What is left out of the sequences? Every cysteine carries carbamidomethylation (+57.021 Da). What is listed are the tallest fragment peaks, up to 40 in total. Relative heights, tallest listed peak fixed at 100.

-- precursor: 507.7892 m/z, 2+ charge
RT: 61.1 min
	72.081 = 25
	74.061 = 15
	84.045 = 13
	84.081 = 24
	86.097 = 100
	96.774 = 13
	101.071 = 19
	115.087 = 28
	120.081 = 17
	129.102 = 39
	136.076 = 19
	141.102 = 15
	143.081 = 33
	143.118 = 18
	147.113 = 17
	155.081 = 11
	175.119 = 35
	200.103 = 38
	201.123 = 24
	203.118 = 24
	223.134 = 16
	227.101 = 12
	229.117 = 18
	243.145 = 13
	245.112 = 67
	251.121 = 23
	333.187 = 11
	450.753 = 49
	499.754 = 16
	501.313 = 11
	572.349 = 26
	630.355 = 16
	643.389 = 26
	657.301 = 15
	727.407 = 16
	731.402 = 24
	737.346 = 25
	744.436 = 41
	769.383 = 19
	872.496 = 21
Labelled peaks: [(175.119, "y1"), (501.313, "y4"), (572.349, "y5"), (643.389, "y6"), (744.436, "y7"), (872.496, "y9"), (143.081, "b2"), (200.103, "b3"), (727.407, "y7-NH3"), (115.087, "a2"), (72.081, "imm V"), (74.061, "imm T"), (84.045, "imm Q-NH3"), (101.071, "imm Q")]
Likeliest peptide: AAGATAAQVVR - confident, 99%
Modified residues: none
Precursor error: +2.0 ppm
Cleavages seen: 7 of 10
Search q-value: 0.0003
Observed mass: 1013.564 Da
Order taken from the database: Q8-V10

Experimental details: Sample details: organism: Synechococcus; treatment: cyanophage infection. Cleavage enzyme: trypsin. Spectra were recorded on Q Exactive using HCD fragmentation.